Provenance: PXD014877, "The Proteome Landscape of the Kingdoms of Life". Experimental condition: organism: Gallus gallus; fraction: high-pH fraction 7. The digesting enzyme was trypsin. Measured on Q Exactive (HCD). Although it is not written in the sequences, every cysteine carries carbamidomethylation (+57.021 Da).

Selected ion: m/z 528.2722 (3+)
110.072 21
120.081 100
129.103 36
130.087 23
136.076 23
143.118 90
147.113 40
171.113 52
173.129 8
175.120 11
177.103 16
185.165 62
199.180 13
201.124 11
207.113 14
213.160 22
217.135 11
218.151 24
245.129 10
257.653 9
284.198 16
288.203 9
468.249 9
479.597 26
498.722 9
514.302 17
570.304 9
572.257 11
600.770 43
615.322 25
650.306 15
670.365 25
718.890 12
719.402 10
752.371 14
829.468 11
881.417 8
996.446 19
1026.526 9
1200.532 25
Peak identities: 110.072 H immonium, 120.081 F immonium, 129.103 y1-H2O, 130.087 y1-NH3, 136.076 Y immonium, 143.118 a2, 147.113 y1, 171.113 b2, 185.165 VL-CO internal, 201.124 y2-NH3, 213.160 VL internal, 218.151 y2, 284.198 b3, 468.249 y4, 498.722 y8++, 572.257 y9++, 600.770 y10++, 615.322 y5, 650.306 y11++, 752.371 y6, 881.417 y7, 996.446 y8, 1200.532 y10
Suggested sequence: AVLVGFDEHFSYAK [fairly confident, 90%]
PTMs: none; Elemental formula: C75H107N17O21; Monoisotopic mass: 1581.7827 Da; Error: +7.6 ppm; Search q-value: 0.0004; Measured neutral mass: 1581.795 Da; Order taken from the database: A1-V2, S11-Y12